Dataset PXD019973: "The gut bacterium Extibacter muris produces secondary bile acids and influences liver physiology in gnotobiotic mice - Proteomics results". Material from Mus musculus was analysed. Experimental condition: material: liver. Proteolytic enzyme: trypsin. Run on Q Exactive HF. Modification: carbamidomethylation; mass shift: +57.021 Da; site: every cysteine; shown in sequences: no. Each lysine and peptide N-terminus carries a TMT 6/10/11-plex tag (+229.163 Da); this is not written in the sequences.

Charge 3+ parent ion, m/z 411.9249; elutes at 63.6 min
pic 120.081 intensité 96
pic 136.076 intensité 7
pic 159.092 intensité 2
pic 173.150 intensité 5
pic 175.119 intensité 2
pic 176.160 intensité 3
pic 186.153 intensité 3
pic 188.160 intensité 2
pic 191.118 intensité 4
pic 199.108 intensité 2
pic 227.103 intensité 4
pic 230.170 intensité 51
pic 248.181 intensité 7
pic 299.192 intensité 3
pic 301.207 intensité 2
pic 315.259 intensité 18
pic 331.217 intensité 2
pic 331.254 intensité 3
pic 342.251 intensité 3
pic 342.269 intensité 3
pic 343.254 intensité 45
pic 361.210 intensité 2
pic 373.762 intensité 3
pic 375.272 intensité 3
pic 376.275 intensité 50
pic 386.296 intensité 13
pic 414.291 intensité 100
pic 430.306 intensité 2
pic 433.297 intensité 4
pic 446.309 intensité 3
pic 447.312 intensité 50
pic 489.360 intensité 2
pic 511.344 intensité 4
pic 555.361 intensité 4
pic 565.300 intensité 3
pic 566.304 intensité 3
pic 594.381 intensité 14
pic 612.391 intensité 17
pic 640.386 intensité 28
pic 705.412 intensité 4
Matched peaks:
376.275 y(1) +K
447.312 y(2) +A
594.381 y(3) +F
343.254 b(1) +L
414.291 b(2) +A
511.344 b(3) +P
640.386 b(4) +E
705.412 y(4)-H2O
315.259 a(1)
386.296 a(2)
612.391 a(4)
199.108 PE-CO internal
227.103 PE internal
120.081 imm F
230.170 intact tag
Hits: {"LAPEFAK": "confident"}
Theoretical neutral mass: 1232.7535 Da
Error: -0.5 ppm
Backbone bonds with an ion: 6 of 6
Measured neutral mass: 1232.753 Da
Residues whose order the peaks leave open: none